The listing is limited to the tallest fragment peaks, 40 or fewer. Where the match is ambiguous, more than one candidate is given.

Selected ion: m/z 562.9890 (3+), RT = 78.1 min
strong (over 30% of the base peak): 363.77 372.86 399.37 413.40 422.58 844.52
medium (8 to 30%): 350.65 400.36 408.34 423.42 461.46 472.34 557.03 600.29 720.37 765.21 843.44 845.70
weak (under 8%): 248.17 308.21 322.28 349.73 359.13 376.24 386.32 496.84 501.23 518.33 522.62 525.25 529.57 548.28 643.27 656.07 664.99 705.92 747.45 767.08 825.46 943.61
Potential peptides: {"[+229.1629]-EFHTVPFQLLAR": "confident, 99%"}
Formula: C77[13C]4H124N19[15N]O19 | Calculated monoisotopic mass: 1685.9456 Da | Matched intensity: 48% | Backbone bonds with an ion: 5 of 11 | From protein: Galectin-3-binding protein (LGALS3BP, Q08380) | Position in protein: 382-393 | Observed mass: 1685.945 Da | Cleavage: one end was not made by the enzyme
Annotation: y5 (600.29), y6 (747.45), y7 (844.52), y8 (943.61), b3 (643.27), b3(2+) (322.28), b4(2+) (372.86), b5 (843.44), b5-H2O (825.46), y7(2+) or b5(2+) (422.58), y4 or y8(2+) (472.34), precursor-H2O(3+) (557.03), y7 isotope (845.70)

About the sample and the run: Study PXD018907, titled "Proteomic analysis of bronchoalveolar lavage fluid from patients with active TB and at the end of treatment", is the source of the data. The origin of the sample is Homo sapiens. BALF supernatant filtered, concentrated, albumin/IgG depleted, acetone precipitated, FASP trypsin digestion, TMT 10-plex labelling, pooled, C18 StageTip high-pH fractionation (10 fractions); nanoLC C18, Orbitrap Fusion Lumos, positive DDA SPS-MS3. Sample conditions: material: bronchoalveolar lavage fluid supernatant; mixed groups: active TB pretreatment and end of treatment in one TMT set; extract: albumin and IgG depleted, C18 StageTip fractionated peptides; fraction: fraction 8. The protease here was trypsin. Setup: Orbitrap Fusion Lumos, CID. The fragment scans are low resolution (about ±0.5 m/z).